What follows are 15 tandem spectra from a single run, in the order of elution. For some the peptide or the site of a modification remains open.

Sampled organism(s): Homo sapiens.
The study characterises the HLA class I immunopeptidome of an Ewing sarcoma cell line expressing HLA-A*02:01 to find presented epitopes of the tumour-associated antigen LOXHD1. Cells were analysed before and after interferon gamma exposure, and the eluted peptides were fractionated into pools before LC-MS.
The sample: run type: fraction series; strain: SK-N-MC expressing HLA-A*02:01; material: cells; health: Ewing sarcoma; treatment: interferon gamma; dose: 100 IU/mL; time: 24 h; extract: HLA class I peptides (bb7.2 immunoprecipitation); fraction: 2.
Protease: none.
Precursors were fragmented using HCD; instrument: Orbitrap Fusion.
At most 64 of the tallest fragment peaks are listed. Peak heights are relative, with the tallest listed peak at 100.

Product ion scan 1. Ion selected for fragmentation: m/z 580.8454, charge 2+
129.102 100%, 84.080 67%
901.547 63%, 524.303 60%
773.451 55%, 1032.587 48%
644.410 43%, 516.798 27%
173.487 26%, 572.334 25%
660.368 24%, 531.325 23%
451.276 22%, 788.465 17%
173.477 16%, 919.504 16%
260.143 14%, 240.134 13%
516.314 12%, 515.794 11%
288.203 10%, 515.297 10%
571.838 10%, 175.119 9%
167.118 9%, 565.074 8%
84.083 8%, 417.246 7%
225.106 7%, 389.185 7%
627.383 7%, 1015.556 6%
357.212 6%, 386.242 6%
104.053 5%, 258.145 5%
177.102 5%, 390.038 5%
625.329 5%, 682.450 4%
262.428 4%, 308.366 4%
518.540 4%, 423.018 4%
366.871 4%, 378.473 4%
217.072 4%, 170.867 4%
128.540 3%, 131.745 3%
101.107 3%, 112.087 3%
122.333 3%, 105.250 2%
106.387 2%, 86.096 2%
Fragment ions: y2+ at 288.203, y3+ at 417.246, y4+ at 516.314, y5+ at 644.410, y6+ at 773.451, y7+ at 901.547, y7++ at 451.276, y8+ at 1032.587, y8++ at 516.798, b2+ at 260.143, b8++ at 515.297, y5-NH3+ at 627.383, y8-NH3+ at 1015.556, a1+ at 101.107, parent-H2O++ at 571.838, parent-NH3++ at 572.334, int KE-H2O at 240.134, int KE at 258.145, int EKV at 357.212, int KEK at 386.242, int MKE at 389.185, imm K-NH3 at 84.080, imm L/I at 86.096, imm M at 104.053, imm R-NH3 at 112.087, b8++ 13C at 515.794
Assignment: KMKEKVERI [0.99]
Chemical formula: C50H93N15O14S
Observed mass: 1159.676 Da

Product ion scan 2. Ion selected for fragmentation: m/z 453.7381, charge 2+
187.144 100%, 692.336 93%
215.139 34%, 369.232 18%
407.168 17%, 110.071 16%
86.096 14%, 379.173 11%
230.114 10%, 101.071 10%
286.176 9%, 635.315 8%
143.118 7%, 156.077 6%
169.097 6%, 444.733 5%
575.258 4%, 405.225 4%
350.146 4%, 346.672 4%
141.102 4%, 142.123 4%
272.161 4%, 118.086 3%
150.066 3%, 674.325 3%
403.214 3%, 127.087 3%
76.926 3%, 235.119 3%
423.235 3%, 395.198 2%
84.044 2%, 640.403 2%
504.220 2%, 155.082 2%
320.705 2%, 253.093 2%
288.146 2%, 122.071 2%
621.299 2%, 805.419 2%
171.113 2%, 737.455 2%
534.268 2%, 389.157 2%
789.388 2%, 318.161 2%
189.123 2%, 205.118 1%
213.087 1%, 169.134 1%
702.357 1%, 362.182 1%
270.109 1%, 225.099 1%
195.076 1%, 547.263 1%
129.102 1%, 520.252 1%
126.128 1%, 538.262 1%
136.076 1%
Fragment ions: y1+ at 118.086, y2+ at 189.123, y3+ at 286.176, y4+ at 423.235, y5+ at 538.262, y6+ at 635.315, y6++ at 318.161, y7+ at 692.336, y7++ at 346.672, y8+ at 805.419, y8++ at 403.214, b2+ at 215.139, b3+ at 272.161, b6+ at 621.299, b8+ at 789.388, b8++ at 395.198, y2-H2O+ at 171.113, y4-H2O+ at 405.225, y5-H2O+ at 520.252, y7-H2O+ at 674.325, a2+ at 187.144, parent-H2O++ at 444.733, int GP-CO at 127.087, int PA-CO at 141.102, int GP at 155.082, int PA at 169.097, int PD at 213.087, int DH-CO at 225.099, int HP at 235.119, int DH at 253.093, int GPD at 270.109, int PDH at 350.146, int GPDH at 407.168, imm L/I at 86.096, imm H at 110.071
Assignment: TLGPDHPAV [0.99]
Chemical formula: C40H63N11O13
Observed mass: 905.462 Da

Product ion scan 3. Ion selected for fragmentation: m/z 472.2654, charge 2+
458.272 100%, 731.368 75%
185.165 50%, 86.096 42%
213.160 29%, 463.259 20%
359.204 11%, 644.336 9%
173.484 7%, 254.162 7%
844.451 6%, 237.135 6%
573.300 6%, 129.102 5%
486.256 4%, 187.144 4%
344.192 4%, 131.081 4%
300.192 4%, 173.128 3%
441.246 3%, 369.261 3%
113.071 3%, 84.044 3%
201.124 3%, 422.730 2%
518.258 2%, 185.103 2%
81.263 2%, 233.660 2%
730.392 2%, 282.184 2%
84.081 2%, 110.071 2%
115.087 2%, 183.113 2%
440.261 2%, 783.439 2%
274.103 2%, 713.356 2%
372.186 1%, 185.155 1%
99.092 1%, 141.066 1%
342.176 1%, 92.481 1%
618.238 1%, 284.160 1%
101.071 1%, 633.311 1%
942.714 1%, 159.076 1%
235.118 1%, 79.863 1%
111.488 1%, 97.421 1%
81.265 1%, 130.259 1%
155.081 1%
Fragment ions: y4+ at 458.272, y5+ at 573.300, y6+ at 644.336, y7+ at 731.368, y8+ at 844.451, y8++ at 422.730, b2+ at 213.160, b3+ at 300.192, b5+ at 486.256, y3-NH3+ at 344.192, y4-H2O+ at 440.261, y4-NH3+ at 441.246, y7-H2O+ at 713.356, b3-H2O+ at 282.184, a2+ at 185.165, parent-H2O++ at 463.259, int SA-CO at 131.081, int SA-H2O at 141.066, int SA at 159.076, int LS-CO at 173.128, int LS-H2O at 183.113, int LS at 201.124, int PR at 254.162, int SAD at 274.103, imm L/I at 86.096
Assignment: VLSADPRSV [0.99]
Chemical formula: C40H70N12O14
Observed mass: 942.516 Da

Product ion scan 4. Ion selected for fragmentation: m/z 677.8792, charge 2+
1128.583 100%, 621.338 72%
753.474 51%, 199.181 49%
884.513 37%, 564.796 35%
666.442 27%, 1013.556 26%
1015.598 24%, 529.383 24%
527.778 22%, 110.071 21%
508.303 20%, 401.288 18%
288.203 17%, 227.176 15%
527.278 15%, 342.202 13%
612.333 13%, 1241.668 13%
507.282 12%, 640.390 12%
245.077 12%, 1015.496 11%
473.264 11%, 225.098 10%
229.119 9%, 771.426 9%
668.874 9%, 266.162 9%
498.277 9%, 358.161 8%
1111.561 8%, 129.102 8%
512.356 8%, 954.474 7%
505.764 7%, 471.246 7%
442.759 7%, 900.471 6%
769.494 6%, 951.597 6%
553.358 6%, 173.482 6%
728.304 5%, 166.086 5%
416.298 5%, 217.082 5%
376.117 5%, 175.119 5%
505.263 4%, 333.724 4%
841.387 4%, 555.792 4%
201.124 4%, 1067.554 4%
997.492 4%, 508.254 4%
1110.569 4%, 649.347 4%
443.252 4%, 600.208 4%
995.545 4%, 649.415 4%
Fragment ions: y2+ at 288.203, y3+ at 401.288, y4+ at 529.383, y5+ at 666.442, y5++ at 333.724, y6+ at 753.474, y7+ at 884.513, y7++ at 442.759, y8+ at 1013.556, y8++ at 507.282, y9+ at 1128.583, y9++ at 564.796, y10+ at 1241.668, y10++ at 621.338, b2+ at 227.176, b3+ at 342.202, b4+ at 471.246, b8+ at 954.474, b9+ at 1067.554, b10++ at 612.333, y4-NH3+ at 512.356, y5-NH3+ at 649.415, y8-H2O+ at 995.545, y8-H2O++ at 498.277, y9-H2O+ at 1110.569, y9-NH3+ at 1111.561, y9-H2O++ at 555.792, a2+ at 199.181, a4+ at 443.252, parent-H2O++ at 668.874, int LD-CO at 201.124, int DE-CO at 217.082, int SH at 225.098, int LD at 229.119, int DE at 245.077, int HK at 266.162, int LDE at 358.161, int DEM at 376.117, imm H at 110.071
Assignment: ILDEMSHKLRL [0.99]
Chemical formula: C59H103N17O17S
Observed mass: 1353.744 Da

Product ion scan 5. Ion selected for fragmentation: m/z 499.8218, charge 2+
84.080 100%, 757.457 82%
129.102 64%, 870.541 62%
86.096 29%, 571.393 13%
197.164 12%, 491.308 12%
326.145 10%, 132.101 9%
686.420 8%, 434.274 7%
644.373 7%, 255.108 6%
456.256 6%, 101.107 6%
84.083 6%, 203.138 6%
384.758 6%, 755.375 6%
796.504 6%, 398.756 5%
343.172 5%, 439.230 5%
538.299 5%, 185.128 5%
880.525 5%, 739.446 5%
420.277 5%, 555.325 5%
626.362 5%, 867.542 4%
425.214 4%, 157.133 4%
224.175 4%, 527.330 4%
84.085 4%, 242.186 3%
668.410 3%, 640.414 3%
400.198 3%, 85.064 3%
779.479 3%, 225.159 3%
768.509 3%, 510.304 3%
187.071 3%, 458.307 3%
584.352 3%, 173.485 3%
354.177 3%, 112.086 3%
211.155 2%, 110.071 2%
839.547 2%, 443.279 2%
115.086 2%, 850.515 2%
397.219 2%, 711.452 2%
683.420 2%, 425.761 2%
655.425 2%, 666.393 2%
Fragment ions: y1+ at 132.101, y2+ at 203.138, y5+ at 571.393, y6+ at 686.420, y7+ at 757.457, y8+ at 870.541, b2+ at 242.186, b5+ at 584.352, b6+ at 683.420, b7+ at 796.504, b7++ at 398.756, b8+ at 867.542, b8++ at 434.274, y2-H2O+ at 185.128, y6-H2O+ at 668.410, y7-H2O+ at 739.446, b2-H2O+ at 224.175, b2-NH3+ at 225.159, b6-NH3+ at 666.393, b7-NH3+ at 779.479, b8-NH3+ at 850.515, b8-NH3++ at 425.761, a1+ at 101.107, a6+ at 655.425, a7+ at 768.509, a8+ at 839.547, parent-NH3++ at 491.308, int AD at 187.071, int ADR at 343.172, int LADR at 456.256, imm K-NH3 at 84.080, imm L/I at 86.096, imm R-NH3 at 112.086
Assignment: KLADRVLAL [0.99]
Chemical formula: C45H83N13O12
Observed mass: 997.629 Da

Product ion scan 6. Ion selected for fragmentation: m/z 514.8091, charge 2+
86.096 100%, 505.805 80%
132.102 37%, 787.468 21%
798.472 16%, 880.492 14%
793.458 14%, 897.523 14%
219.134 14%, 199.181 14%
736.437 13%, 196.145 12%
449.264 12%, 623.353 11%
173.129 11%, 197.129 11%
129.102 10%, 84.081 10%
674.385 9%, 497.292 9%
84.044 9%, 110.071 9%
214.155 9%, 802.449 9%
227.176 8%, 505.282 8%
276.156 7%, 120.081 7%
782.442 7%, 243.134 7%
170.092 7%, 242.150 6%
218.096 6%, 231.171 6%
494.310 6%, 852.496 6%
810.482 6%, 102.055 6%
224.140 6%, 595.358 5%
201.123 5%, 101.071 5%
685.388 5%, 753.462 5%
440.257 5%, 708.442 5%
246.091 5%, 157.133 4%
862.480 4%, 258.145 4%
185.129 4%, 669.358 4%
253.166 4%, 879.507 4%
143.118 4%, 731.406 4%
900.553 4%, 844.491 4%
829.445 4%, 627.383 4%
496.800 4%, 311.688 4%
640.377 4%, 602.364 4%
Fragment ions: y1+ at 132.102, y2+ at 219.134, y3+ at 276.156, y6+ at 674.385, y7+ at 787.468, y8+ at 900.553, b2+ at 242.150, b5+ at 640.377, b6+ at 753.462, b7+ at 810.482, b8+ at 897.523, b8++ at 449.264, y2-H2O+ at 201.123, y3-H2O+ at 258.145, b2-H2O+ at 224.140, b4-NH3+ at 494.310, b5-NH3+ at 623.353, b5-H2O++ at 311.688, b6-NH3+ at 736.437, b7-NH3+ at 793.458, b8-H2O+ at 879.507, b8-NH3+ at 880.492, b8-H2O++ at 440.257, a1+ at 101.071, a2+ at 214.155, parent-H2O++ at 505.805, int LI-CO at 199.181, int LI at 227.176, int EI at 243.134, imm E-H2O at 84.044, imm L/I at 86.096, imm E at 102.055
Assignment: QLIREIGSI [0.99]
Chemical formula: C45H81N13O14
Observed mass: 1027.604 Da

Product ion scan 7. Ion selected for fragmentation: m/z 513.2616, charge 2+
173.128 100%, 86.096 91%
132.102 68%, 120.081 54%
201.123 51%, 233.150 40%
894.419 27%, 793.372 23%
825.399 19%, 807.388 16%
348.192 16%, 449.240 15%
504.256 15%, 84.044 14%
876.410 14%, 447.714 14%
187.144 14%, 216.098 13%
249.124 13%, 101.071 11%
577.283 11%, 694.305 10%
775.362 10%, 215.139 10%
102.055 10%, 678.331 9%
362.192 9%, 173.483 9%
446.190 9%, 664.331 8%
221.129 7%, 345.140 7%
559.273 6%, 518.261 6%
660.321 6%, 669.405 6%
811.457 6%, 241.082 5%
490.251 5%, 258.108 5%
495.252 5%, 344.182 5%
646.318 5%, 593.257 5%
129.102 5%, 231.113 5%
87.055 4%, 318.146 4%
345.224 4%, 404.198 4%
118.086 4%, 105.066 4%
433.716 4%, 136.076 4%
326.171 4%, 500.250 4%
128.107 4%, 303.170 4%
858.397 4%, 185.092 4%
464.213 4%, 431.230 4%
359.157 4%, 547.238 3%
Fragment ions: y1+ at 132.102, y2+ at 233.150, y3+ at 362.192, y4+ at 490.251, y5+ at 577.283, y6+ at 678.331, y7+ at 825.399, b2+ at 201.123, b3+ at 348.192, b4+ at 449.240, b6+ at 664.331, b7+ at 793.372, b8+ at 894.419, y2-H2O+ at 215.139, y3-H2O+ at 344.182, y5-H2O+ at 559.273, y6-H2O+ at 660.321, y7-H2O+ at 807.388, b4-H2O+ at 431.230, b5-H2O+ at 518.261, b6-H2O+ at 646.318, b7-H2O+ at 775.362, b8-H2O+ at 876.410, a2+ at 173.128, parent-H2O++ at 504.256, int SQ at 216.098, int FT-CO at 221.129, int FT-H2O at 231.113, int FT at 249.124, int QE at 258.108, int SQE at 345.140, int QET at 359.157, int TSQE at 446.190, int FTSQ at 464.213, imm E-H2O at 84.044, imm L/I at 86.096, imm Q at 101.071, imm E at 102.055, imm F at 120.081
Assignment: SLFTSQETL [0.99]
Chemical formula: C45H72N10O17
Observed mass: 1024.509 Da

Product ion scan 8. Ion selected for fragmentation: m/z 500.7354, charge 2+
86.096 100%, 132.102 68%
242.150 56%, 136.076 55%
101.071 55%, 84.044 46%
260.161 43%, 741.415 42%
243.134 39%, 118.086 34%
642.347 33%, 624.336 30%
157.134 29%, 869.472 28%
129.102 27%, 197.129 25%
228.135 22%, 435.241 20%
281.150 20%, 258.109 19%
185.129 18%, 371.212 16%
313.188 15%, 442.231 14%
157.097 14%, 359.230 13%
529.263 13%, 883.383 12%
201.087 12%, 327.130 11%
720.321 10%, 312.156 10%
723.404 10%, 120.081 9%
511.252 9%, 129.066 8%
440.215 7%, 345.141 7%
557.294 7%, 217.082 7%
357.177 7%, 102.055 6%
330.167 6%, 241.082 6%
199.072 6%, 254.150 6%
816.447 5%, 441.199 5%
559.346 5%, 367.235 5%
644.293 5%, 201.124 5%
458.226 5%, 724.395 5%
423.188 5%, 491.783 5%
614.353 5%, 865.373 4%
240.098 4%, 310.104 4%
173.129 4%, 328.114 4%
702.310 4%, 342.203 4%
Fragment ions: y1+ at 118.086, y2+ at 281.150, y5+ at 644.293, b2+ at 157.097, b3+ at 228.135, b4+ at 357.177, b7+ at 720.321, b8+ at 883.383, b7-H2O+ at 702.310, b8-H2O+ at 865.373, a2+ at 129.102, imm E-H2O at 84.044, imm E at 102.055, imm F at 120.081, imm Y at 136.076
Assignment: GVAEFSEYV [0.99]
Chemical formula: C46H65N9O16
Observed mass: 999.456 Da

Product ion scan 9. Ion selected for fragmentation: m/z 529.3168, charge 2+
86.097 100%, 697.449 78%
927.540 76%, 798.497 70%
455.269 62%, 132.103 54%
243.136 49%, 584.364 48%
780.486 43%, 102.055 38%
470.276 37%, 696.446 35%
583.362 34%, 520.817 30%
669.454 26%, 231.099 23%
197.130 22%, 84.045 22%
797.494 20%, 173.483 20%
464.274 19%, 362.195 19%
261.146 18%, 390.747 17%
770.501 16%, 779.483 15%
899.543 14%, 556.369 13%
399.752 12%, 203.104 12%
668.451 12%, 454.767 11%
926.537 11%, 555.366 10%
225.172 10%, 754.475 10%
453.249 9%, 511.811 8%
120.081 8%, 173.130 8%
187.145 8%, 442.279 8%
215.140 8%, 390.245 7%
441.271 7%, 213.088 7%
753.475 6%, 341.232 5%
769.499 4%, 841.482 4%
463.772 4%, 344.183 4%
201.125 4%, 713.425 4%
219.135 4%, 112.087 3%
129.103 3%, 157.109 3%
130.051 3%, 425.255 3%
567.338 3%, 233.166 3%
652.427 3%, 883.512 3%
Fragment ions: y1+ at 132.103, y2+ at 261.146, y3+ at 362.195, b3+ at 341.232, b4+ at 470.276, b5+ at 583.362, b6+ at 696.446, b7+ at 797.494, b8+ at 926.537, b8++ at 463.772, y2-H2O+ at 243.136, y3-H2O+ at 344.183, y8-H2O+ at 883.512, b4-NH3+ at 453.249, b7-H2O+ at 779.483, b7-H2O++ at 390.245, b8-H2O++ at 454.767, a4+ at 442.279, a5+ at 555.366, a6+ at 668.451, a7+ at 769.499, imm E-H2O at 84.045, imm L/I at 86.097, imm E at 102.055, imm R-NH3 at 112.087
Assignment: RIAELLTEL [0.99]
Chemical formula: C47H84N12O15
Observed mass: 1056.619 Da

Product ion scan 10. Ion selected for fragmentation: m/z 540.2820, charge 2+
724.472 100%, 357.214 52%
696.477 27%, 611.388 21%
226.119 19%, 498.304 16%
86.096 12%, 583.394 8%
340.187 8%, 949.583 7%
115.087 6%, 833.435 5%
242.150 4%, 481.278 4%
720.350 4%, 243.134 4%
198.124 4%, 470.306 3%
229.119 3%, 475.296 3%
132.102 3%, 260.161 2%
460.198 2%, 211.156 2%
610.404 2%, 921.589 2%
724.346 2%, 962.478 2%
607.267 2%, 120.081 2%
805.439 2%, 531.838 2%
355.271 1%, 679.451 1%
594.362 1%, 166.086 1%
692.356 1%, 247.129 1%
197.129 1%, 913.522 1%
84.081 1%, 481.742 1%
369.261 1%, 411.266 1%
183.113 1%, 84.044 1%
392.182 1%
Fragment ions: y2+ at 247.129, b4+ at 460.198, b5+ at 607.267, b6+ at 720.350, b7+ at 833.435, b8+ at 962.478, b8++ at 481.742, y2-H2O+ at 229.119, a6+ at 692.356, a7+ at 805.439, imm E-H2O at 84.044, imm L/I at 86.096, imm F at 120.081
Assignment: RMGDFLIEV [0.90]
Chemical formula: C48H78N12O14S
Observed mass: 1078.549 Da
Apparently also in the isolation window: RVLELIPQI (2+), giving y1+ at 132.102, y2+ at 260.161, y3+ at 357.214, b3+ at 369.261, b4+ at 498.304, b5+ at 611.388, b6+ at 724.472, b8+ at 949.583

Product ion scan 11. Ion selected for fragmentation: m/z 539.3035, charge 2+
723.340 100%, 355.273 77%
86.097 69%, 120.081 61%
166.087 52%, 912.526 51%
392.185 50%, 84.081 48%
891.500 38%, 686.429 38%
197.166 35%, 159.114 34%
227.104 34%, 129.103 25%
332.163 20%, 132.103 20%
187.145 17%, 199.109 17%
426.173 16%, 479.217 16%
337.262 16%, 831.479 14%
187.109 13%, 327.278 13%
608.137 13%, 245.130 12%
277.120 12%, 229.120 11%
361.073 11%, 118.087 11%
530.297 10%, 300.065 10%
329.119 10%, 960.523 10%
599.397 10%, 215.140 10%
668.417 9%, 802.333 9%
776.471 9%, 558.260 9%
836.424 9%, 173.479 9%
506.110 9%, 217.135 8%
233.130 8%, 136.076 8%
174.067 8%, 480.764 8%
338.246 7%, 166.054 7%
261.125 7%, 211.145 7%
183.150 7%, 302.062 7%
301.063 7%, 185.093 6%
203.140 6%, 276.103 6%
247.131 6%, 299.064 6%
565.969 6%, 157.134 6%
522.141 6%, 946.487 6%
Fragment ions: y1+ at 166.087, y3+ at 392.185, y4+ at 479.217, y6+ at 723.340, y7+ at 836.424, b3+ at 355.273, b5+ at 599.397, b6+ at 686.429, b8+ at 912.526, y2-H2O+ at 277.120, b3-H2O+ at 337.262, b3-NH3+ at 338.246, b6-H2O+ at 668.417, a3+ at 327.278, parent-H2O++ at 530.297, int LP-CO at 183.150, int SP at 185.093, int PE-CO at 199.109, int LP at 211.145, int PF-CO at 217.135, int PE at 227.104, int PF at 245.130, int PFS at 332.163, int PFSPE at 558.260, imm K-NH3 at 84.081, imm L/I at 86.097, imm F at 120.081
Assignment: KILPFSPEF [0.99]
Chemical formula: C54H80N10O13
Observed mass: 1076.592 Da

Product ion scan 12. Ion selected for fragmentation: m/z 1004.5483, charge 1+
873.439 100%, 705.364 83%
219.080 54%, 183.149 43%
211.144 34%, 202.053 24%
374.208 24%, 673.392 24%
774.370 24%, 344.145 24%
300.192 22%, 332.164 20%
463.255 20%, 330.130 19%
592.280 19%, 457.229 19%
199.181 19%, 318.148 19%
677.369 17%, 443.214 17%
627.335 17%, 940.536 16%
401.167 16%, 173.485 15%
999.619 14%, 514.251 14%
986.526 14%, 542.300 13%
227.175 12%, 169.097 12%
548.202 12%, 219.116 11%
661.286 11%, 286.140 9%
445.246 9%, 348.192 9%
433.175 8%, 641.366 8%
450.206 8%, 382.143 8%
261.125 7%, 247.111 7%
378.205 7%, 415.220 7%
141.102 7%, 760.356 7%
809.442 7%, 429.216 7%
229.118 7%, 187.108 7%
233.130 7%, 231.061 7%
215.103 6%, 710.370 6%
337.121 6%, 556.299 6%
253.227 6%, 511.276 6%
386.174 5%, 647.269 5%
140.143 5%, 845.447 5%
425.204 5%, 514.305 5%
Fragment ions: y3+ at 300.192, y4+ at 463.255, y6+ at 673.392, b2+ at 219.080, b3+ at 332.164, b4+ at 429.216, b5+ at 542.300, b6+ at 705.364, y4-H2O+ at 445.246, b6-CH4SO+ at 641.366, a5+ at 514.305, a6+ at 677.369, int PIY at 374.208
Assignment: AM(+15.99)LPIYPAI [0.99]
Chemical formula: C48H77N9O12S
Observed mass: 1003.541 Da
Apparently also in the isolation window: ILDDVAM(+15.99)VL (1+), giving b2+ at 227.175, y3+ at 378.205, b4+ at 457.229, b5+ at 556.299, b6+ at 627.335, b7+ at 774.370, b8+ at 873.439

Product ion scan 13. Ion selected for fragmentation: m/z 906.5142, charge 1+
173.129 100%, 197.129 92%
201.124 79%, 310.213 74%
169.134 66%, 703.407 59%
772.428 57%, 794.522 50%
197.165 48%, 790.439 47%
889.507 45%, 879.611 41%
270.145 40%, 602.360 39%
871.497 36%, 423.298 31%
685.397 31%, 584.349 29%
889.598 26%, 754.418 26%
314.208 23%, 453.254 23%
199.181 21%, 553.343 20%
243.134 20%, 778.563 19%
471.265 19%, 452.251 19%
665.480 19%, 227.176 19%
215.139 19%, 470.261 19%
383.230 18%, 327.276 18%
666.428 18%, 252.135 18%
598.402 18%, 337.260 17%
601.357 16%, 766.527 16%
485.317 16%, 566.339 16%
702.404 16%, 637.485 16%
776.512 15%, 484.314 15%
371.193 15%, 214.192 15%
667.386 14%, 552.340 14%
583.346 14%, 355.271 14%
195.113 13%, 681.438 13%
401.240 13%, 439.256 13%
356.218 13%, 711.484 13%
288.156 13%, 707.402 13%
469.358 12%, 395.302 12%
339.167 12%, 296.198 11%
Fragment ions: b2+ at 201.124, b3+ at 314.208, b4+ at 401.240, b6+ at 601.357, b7+ at 702.404, y3-H2O+ at 288.156, b4-H2O+ at 383.230, b5-H2O+ at 470.261, b6-H2O+ at 583.346, a2+ at 173.129
Assignment: SILSSLTSV [0.98]
Chemical formula: C39H71N9O15
Observed mass: 905.507 Da

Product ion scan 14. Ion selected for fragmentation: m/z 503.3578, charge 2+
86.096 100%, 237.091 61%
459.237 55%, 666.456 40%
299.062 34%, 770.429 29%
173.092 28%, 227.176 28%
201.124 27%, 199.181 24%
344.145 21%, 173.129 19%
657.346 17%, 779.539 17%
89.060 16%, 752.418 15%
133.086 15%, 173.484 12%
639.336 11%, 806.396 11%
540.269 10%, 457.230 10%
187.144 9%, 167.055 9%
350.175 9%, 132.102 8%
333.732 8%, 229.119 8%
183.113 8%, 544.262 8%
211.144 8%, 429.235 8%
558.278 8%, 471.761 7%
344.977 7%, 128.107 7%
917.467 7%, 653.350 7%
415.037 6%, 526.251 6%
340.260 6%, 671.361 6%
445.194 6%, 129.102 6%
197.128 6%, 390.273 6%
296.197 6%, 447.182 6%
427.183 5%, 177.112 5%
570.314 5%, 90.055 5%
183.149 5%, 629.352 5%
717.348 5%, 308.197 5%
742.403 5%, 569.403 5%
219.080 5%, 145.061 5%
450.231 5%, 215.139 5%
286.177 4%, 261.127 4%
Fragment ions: y1+ at 132.102, y5+ at 569.403, y6+ at 666.456, y6++ at 333.732, y7+ at 779.539, y7++ at 390.273, b2+ at 227.176, b3+ at 340.260, a2+ at 199.181, int LPP at 308.197, imm L/I at 86.096
Assignment: LLLPPIVKL [0.75] / LLLPLLKVP [0.20]
Observed mass: 1004.701 Da
Apparently also in the isolation window: VTLDDLIM(+15.99)A (2+), giving y1+ at 90.055, b2+ at 201.124, y2+ at 237.091, y3+ at 350.175, b4+ at 429.235, b5+ at 544.262, b6+ at 657.346, b7+ at 770.429, y7+ at 806.396, b8+ at 917.467

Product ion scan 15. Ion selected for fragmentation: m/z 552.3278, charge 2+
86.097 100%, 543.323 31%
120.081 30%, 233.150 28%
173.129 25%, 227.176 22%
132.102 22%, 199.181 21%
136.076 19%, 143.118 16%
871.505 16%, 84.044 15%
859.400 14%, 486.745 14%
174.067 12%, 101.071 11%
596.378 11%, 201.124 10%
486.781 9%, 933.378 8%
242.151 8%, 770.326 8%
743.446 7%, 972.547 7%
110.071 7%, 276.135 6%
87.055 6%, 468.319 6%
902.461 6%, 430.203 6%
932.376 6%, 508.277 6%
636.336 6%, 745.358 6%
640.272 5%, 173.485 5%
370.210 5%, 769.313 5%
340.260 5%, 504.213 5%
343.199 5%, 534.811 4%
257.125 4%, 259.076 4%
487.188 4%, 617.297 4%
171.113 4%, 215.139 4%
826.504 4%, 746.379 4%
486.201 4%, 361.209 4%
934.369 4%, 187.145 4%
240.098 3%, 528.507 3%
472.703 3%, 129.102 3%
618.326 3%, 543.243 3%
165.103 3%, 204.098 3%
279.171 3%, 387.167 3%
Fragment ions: y1+ at 132.102, y2+ at 233.150, y3+ at 361.209, y4+ at 508.277, y5+ at 636.336, b2+ at 227.176, b3+ at 340.260, b4+ at 468.319, b5+ at 596.378, b6+ at 743.446, b7+ at 871.505, b8+ at 972.547, y2-H2O+ at 215.139, y3-H2O+ at 343.199, y5-H2O+ at 618.326, y6-H2O+ at 746.379, a2+ at 199.181, parent-H2O++ at 543.323, int LQ at 242.151, int QQ at 257.125, int QF at 276.135, int LQQ at 370.210, imm Q-NH3 at 84.044, imm L/I at 86.097, imm Q at 101.071, imm F at 120.081
Assignment: LLLQQFQTL [0.99]
Chemical formula: C52H86N12O14
Observed mass: 1102.641 Da